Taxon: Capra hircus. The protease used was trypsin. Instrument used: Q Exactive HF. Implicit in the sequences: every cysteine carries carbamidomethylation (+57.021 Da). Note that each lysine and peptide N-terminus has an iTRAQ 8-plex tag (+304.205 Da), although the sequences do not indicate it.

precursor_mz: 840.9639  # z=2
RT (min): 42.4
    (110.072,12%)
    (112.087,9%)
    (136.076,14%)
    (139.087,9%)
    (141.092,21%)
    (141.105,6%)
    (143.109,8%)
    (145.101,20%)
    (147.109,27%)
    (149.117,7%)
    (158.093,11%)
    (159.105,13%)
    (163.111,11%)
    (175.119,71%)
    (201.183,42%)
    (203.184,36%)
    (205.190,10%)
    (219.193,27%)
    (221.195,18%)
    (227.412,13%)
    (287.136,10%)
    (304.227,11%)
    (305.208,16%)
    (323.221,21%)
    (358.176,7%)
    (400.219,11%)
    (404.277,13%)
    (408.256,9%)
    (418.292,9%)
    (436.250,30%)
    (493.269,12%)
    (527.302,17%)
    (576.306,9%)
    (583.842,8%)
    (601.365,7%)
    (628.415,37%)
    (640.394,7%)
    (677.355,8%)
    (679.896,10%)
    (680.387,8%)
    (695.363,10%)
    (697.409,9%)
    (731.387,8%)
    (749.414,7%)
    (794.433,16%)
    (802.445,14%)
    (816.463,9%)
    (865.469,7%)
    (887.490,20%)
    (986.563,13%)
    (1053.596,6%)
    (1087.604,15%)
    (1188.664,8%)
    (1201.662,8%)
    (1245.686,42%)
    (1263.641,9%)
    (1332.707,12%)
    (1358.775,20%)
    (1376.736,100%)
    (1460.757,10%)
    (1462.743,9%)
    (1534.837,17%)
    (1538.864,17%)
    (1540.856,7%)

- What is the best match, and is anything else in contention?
  MGTTVATNALLER (0.99)

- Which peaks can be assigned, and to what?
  [(175.119, "y1"), (601.365, "y5"), (816.463, "y7"), (887.490, "y8"), (986.563, "y9"), (1087.604, "y10"), (1188.664, "y11"), (1245.686, "y12"), (436.250, "b1"), (493.269, "b2"), (695.363, "b4"), (794.433, "b5"), (865.469, "b6"), (158.093, "y1-NH3"), (287.136, "y2-NH3"), (400.219, "y3-NH3"), (697.409, "y6-H2O"), (576.306, "b3-H2O"), (677.355, "b4-H2O"), (408.256, "a1"), (112.087, "immonium R-NH3")]

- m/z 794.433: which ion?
  That peak, m/z 794.433, is b5: the first 5 residues (MGTTV), charge 1+.

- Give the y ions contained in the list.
  y1, y5, y7, y8, y9, y10, y11 and y12.

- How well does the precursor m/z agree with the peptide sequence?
  The error is -3.0 ppm, given a calculated m/z of 840.9664.

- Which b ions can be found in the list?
  b1, b2, b4, b5 and b6.